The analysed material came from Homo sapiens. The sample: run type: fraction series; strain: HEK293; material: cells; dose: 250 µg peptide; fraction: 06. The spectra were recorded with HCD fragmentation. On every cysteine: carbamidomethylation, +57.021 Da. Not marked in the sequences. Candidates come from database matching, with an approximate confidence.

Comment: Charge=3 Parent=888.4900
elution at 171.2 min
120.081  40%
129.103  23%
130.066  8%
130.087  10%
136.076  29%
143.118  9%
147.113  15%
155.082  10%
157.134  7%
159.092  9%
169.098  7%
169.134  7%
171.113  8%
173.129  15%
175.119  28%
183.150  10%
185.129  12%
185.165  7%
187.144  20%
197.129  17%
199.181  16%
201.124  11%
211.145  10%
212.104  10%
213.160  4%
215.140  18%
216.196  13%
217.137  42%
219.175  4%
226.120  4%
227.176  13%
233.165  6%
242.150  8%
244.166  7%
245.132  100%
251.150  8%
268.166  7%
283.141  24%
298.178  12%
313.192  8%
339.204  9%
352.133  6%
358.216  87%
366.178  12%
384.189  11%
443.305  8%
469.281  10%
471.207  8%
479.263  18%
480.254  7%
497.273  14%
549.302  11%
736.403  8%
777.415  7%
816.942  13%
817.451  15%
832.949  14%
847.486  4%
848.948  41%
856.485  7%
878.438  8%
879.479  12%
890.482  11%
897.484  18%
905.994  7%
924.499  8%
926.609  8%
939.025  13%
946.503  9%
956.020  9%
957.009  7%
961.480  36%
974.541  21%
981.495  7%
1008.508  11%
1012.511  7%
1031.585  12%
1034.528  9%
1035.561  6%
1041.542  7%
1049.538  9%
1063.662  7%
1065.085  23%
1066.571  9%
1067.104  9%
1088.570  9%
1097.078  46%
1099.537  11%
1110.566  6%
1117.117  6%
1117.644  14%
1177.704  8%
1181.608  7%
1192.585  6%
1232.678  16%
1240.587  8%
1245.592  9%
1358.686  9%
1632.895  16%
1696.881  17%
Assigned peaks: 175.119 y1, 961.480 y8, 1358.686 y11, 1696.881 y14, 848.948 y14²⁺, 956.020 y16²⁺, 1097.078 y19²⁺, 245.132 b2, 358.216 b3, 1177.704 b11, 897.484 y8-CH4SO, 1181.608 y10-CH4SO, 1632.895 y14-CH4SO, 1065.085 y19-CH4SO²⁺, 1088.570 y19-NH3²⁺, 736.403 b7-NH3, 217.137 a2, 268.166 IPG internal, 283.141 PGQ internal, 339.204 PLQ internal, 384.189 PGQT internal, 497.273 PGQTL internal, 120.081 Imm-F
Best hit: MILIPGQTLPLQLFHPQEVSM[Oxidation]VR [fairly confident, 90%]
Modifications: oxidation on M21
Chemical formula: C121H199N31O32S2
Calculated mass: 2662.4339 Da
Intensity explained: 44%
Backbone bonds with an ion: 9 of 22
Taxon: Homo sapiens
Measured neutral mass: 2662.448 Da
Residues whose order the peaks leave open: M1-I2, P5-Q7, T8-L9, P10-L11, L13-H15, P16-V22